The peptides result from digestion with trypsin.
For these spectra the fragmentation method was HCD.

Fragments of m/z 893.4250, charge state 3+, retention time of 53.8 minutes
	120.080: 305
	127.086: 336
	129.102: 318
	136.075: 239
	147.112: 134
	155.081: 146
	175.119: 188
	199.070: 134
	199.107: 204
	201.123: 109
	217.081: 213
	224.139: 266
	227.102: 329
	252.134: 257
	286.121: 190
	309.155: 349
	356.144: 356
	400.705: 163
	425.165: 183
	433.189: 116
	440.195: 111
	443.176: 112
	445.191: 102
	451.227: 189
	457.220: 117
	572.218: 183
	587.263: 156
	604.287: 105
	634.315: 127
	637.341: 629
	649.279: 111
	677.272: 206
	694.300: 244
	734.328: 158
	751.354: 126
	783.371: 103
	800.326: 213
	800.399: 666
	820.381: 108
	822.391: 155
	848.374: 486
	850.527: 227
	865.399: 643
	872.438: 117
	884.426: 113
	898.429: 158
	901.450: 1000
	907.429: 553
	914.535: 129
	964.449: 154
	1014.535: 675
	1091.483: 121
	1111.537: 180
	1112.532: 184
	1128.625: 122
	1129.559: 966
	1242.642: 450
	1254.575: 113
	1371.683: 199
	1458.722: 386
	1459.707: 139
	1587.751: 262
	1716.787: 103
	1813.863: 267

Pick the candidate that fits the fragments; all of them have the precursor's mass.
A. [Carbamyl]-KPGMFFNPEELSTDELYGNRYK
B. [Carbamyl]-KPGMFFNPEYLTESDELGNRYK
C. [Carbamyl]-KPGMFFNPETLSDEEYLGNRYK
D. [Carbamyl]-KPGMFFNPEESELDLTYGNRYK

Pick D, [Carbamyl]-KPGMFFNPEESELDLTYGNRYK. The matched b and y ions number 16 for A, 14 for B, 13 for C and 21 for D.

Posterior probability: 99%
Matched peaks: 901.450 = y_7, 1129.559 = y_9, 1014.535 = y_8, 800.399 = y_6, 865.399 = b_7, 637.341 = y_5, 907.429 = y_15(2+), 848.374 = b_7-17, 1242.642 = y_10, 1458.722 = y_12, 356.144 = int PEE, 309.155 = b_3-17, 227.102 = int PE, 129.102 = y_1-18, 120.080 = imm. F, 1813.863 = y_15, 1587.751 = y_13, 252.134 = b_2-17, 694.300 = int PGMFFN, 136.075 = imm. Y, 217.081 = int ES, 199.107 = int PE-28, 1371.683 = y_11, 286.121 = int PGM, 451.227 = y_7(2+), 1112.532 = y_9-17, 572.218 = int PEESE, 400.705 = y_6(2+), 734.328 = b_6-17, 898.429 = y_15-18(2+), 587.263 = b_5-17, 964.449 = y_16(2+), 155.081 = b_3-17(2+), 147.112 = y_1, 199.070 = int ES-18, 751.354 = b_6, 1091.483 = b_9, 457.220 = b_4, 433.189 = int PGMF, 884.426 = y_7-17, 443.176 = int PEES, 440.195 = b_4-17, 604.287 = b_5, 783.371 = y_6-17, 1716.787 = y_14, 445.191 = int SELD